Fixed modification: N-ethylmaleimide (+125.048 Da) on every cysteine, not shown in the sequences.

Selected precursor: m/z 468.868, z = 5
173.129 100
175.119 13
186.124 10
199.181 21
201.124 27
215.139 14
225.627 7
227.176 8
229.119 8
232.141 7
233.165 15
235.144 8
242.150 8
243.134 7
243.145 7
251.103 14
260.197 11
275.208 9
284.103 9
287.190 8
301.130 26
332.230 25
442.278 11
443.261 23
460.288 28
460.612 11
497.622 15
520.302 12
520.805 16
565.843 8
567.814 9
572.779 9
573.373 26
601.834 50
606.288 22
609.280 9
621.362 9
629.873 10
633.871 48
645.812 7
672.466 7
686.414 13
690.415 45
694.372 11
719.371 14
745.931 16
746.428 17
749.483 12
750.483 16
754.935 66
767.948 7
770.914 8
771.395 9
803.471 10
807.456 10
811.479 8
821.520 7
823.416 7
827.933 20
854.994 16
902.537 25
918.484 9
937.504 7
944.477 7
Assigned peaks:
mz,ion
275.208,y2
332.230,y3
460.288,y4
573.373,y5
287.190,y5++
633.871,y10++
690.415,y11++
460.612,y11+++
754.935,y12++
811.479,y13++
854.994,y14++
719.371,b6
827.933,b13++
442.278,y4-H2O
443.261,y4-NH3
745.931,y12-H2O++
746.428,y12-NH3++
243.145,b4-H2O++
944.477,b8-NH3
Possible sequences:
1) LNKFESLELCRPVLLQGKK (0.99)
Modifications: only the fixed ones; Elemental formula: C106H178N28O29S; Share of listed intensity explained: 38%; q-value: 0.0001; Protein: Clathrin heavy chain (Chc, P29742); Position in protein: 428-446; Species: Drosophila melanogaster; Order not shown by the fragments: L1-E5, C10-V13

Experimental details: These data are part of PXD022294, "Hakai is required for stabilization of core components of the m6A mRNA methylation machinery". The material is from Drosophila melanogaster. Sample details: strain: S2R+; material: cells; genotype: control knockdown (lacZ dsRNA). Digestion of the proteins employed trypsin. Mass spectrometer: Q Exactive Plus. Fragmentation method: HCD.